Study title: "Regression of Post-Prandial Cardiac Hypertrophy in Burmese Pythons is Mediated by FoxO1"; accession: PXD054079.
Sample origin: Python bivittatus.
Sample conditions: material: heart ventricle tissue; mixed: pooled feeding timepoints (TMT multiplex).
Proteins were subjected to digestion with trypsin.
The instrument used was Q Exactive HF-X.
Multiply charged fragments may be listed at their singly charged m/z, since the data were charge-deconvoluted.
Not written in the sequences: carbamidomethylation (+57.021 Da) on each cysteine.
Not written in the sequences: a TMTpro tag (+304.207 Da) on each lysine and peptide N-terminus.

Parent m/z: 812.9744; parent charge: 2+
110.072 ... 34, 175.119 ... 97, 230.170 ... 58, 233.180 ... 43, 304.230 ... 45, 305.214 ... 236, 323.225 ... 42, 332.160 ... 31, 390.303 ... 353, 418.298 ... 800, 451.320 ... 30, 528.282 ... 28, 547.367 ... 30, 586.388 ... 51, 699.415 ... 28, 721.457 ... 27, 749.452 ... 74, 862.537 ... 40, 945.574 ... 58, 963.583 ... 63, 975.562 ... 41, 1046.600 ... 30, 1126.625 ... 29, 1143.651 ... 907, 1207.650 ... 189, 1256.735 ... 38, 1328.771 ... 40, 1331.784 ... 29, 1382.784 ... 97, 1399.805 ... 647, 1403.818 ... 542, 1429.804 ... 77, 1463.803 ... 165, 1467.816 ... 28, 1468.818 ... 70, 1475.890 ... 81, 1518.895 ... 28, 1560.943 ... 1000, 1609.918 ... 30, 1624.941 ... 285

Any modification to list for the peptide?
Yes. To report: oxidation on M9.

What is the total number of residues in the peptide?
Residues: 11.

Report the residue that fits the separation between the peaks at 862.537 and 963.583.
Taking the difference yields 101.046, in agreement with threonine (T), residue mass 101.048.

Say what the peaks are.
m/z 175.119: y1 +R
m/z 1207.650: y10
m/z 418.298: b1 +L
m/z 586.388: b3 +PA
m/z 749.452: b4 +Y
m/z 862.537: b5 +L
m/z 963.583: b6 +T
m/z 699.415: y6-CH4SO
m/z 975.562: y8-CH4SO
m/z 1046.600: y9-CH4SO
m/z 1143.651: y10-CH4SO
m/z 945.574: b6-H2O
m/z 390.303: a1
m/z 721.457: a4
m/z 1624.941: prec
m/z 332.160: internal PAY
m/z 305.214: intact tag

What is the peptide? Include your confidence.
1. LPAYLTIQM(ox)VR (prob. 99%)

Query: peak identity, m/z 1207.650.
m/z 1207.650, ion y10, the last 10 residues (PAYLTIQMVR), charge 1+.

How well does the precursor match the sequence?
The calculated m/z equals 812.9744; accordingly, the error equals 0.0 ppm.